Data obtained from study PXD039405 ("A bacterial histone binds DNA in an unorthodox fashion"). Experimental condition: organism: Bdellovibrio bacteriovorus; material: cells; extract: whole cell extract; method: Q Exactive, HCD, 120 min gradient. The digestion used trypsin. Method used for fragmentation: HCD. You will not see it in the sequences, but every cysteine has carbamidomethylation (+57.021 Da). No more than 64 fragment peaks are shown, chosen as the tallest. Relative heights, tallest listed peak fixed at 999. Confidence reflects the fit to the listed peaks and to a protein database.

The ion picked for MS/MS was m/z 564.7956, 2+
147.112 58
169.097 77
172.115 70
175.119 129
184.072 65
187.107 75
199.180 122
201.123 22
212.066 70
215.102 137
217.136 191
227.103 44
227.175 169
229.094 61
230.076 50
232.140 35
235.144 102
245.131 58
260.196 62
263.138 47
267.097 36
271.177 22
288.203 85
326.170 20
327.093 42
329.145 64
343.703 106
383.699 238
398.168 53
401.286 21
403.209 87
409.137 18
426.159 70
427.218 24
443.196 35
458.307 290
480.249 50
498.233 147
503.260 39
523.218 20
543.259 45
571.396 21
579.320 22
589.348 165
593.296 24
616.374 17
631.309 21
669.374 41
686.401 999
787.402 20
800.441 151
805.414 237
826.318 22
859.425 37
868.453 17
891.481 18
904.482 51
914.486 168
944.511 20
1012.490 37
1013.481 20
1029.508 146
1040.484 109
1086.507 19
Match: VDNNPMGLLR 0.99
Modifications: none
Bond coverage: 9 of 9
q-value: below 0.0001
Stretches of unproven order: none
Assignments:
147.112 58 ?
169.097 77 ?
172.115 70 ?
175.119 129 y1
184.072 65 ?
187.107 75 a2
199.180 122 internal LL-CO
201.123 22 ?
212.066 70 ?
215.102 137 b2
217.136 191 ?
227.103 44 ?
227.175 169 internal LL
229.094 61 internal NN
230.076 50 internal DN
232.140 35 ?
235.144 102 ?
245.131 58 ?
260.196 62 ?
263.138 47 ?
267.097 36 ?
271.177 22 y2-NH3
288.203 85 y2
326.170 20 ?
327.093 42 ?
329.145 64 b3
343.703 106 y6++
383.699 238 ?
398.168 53 ?
401.286 21 y3
403.209 87 ?
409.137 18 ?
426.159 70 b4-NH3
427.218 24 ?
443.196 35 ?
458.307 290 y4
480.249 50 ?
498.233 147 ?
503.260 39 ?
523.218 20 b5-NH3
543.259 45 ?
571.396 21 ?
579.320 22 ?
589.348 165 y5
593.296 24 ?
616.374 17 ?
631.309 21 ?
669.374 41 y6-NH3
686.401 999 y6
787.402 20 ?
800.441 151 y7
805.414 237 ?
826.318 22 ?
859.425 37 ?
868.453 17 ?
891.481 18 ?
904.482 51 ?
914.486 168 y8
944.511 20 ?
1012.490 37 y9-NH3
1013.481 20 ?
1029.508 146 y9
1040.484 109 ?
1086.507 19 ?